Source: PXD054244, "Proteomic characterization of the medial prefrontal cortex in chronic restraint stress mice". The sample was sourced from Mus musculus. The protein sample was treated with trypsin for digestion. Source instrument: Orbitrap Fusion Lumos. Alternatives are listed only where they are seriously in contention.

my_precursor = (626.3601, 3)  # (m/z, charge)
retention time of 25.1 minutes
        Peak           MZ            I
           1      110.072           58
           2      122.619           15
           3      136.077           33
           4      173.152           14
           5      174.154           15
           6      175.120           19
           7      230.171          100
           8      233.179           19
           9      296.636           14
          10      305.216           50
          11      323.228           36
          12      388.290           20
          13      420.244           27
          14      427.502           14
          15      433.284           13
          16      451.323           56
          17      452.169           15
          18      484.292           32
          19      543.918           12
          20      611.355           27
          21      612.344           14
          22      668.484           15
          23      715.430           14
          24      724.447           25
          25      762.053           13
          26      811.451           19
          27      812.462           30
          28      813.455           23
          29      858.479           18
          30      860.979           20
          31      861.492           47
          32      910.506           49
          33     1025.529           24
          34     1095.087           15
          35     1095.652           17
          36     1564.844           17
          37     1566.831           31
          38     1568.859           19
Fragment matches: y1 at 451.323, y2 at 611.355, y3 at 724.447, y5 at 910.506, y6 at 1025.529, b1 at 420.244, b3++ at 484.292, intact tag at 305.216
Best hit: [TMTpro]-DK[TMTpro]DGELC[Carbamidomethyl]K[TMTpro]
Probability: 99%
Elemental formula: C62[13C]21H140N14[15N]6O25S | Theoretical neutral mass: 1876.0546 Da | Precursor error: +2.1 ppm | Bonds covered: 6 of 7 | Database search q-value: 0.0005